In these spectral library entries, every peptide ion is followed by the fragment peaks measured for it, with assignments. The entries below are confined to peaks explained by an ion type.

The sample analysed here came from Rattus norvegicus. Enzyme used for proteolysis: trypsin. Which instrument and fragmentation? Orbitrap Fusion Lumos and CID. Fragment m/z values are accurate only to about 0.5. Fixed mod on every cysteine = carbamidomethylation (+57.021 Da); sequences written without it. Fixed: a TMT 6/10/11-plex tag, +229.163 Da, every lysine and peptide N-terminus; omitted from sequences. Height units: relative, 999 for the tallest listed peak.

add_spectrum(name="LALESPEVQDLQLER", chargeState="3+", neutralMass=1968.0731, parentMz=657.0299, productMz=[304.17, 343.17, 414.24, 417.16, 418.12, 451.49, 485.36, 500.63, 527.32, 534.95, 545.26, 599.08, 613.97, 703.71, 713.08, 743.47, 744.44, 773.38, 774.36, 777.09, 824.54, 833.68, 884.45, 898.16, 901.43, 902.42, 969.47, 970.50, 1000.51, 1068.63, 1069.59, 1196.75], rel=[253, 101, 100, 349, 75, 162, 303, 109, 173, 732, 265, 82, 868, 66, 526, 709, 215, 395, 221, 111, 83, 999, 83, 393, 460, 194, 347, 226, 75, 229, 89, 68], assignment=["y2", "b1", "b2", "y3", "y3 isotope", "y7 2+", "b7 2+", "y8 2+", "b3", "b8 2+", "y4", "b9 2+", "y10 2+", "b11-H2O 2+", "b11 2+", "b5", "b5 isotope", "y6", "y6 isotope", "b12 2+", "b13-H2O 2+", "b13 2+", "y7-NH3", "b14 2+", "y7", "y7 isotope", "b7", "b7 isotope", "y8", "b8", "b8 isotope", "b9"])
Est. probability: 0.99

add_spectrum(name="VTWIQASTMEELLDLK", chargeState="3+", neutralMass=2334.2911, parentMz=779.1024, productMz=[376.23, 377.33, 489.40, 586.35, 599.34, 600.31, 604.42, 605.33, 615.46, 624.52, 689.12, 717.50, 718.47, 729.52, 730.55, 753.59, 810.25, 857.55, 858.48, 866.67, 923.97, 928.61, 980.81, 1015.53, 1247.69], rel=[494, 49, 267, 96, 219, 51, 430, 97, 112, 53, 127, 266, 69, 130, 76, 479, 999, 97, 51, 879, 156, 118, 691, 71, 76], assignment=["y1", "y1 isotope", "y2", "y3-H2O", "b3-NH3", "b3-NH3 isotope", "y3", "y3 isotope", "b9-H2O 2+", "b9 2+", "b10 2+", "y4", "y4 isotope", "b4", "b4 isotope", "b11 2+", "b12 2+", "b5", "b5 isotope", "b13 2+", "b14 2+", "b6", "b15 2+", "b7", "b9"])
Est. probability: 0.99